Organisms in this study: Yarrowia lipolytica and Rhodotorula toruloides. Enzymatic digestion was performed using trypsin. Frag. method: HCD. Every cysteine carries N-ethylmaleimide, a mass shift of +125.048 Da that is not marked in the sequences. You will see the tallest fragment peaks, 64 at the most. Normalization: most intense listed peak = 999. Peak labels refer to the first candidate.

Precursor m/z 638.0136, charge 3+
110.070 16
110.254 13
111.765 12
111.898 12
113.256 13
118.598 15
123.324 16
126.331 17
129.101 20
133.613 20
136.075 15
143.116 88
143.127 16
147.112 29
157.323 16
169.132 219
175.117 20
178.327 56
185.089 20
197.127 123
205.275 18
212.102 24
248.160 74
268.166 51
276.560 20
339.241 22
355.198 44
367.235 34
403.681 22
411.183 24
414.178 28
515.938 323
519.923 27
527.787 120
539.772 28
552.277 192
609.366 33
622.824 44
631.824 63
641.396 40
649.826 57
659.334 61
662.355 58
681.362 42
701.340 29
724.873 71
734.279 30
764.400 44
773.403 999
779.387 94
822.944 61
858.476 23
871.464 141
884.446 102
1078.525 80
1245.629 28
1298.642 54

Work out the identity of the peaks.
* 147.112 = y_1
* 248.160 = y_2
* 659.334 = y_6
* 884.446 = y_8
* 1078.525 = y_10
* 539.772 = y_10 2+
* 631.824 = y_12 2+
* 681.362 = y_13 2+
* 724.873 = y_14 2+
* 773.403 = y_15 2+
* 822.944 = y_16 2+
* 871.464 = y_17 2+
* 268.166 = b_3
* 367.235 = b_4
* 129.101 = y_1-H2O
* 1245.629 = y_12-NH3
* 622.824 = y_12-H2O 2+
* 764.400 = y_15-H2O 2+
* 143.116 = a_2
* 339.241 = a_4
* 169.132 = int PV-CO
* 197.127 = int PV
* 355.198 = int PSVA
* 110.070 = immonium H

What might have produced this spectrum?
{"GLPVPSVAIGHPQPAQDTK": 0.99}

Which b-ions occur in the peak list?
b3 and b4.

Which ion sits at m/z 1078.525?
The m/z 1078.525 peak is y_10, meaning the last 10 residues (GHPQPAQDTK), charge 1+.

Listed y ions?
y1, y2, y6, y8, y10, y12, y13, y14, y15, y16 and y17.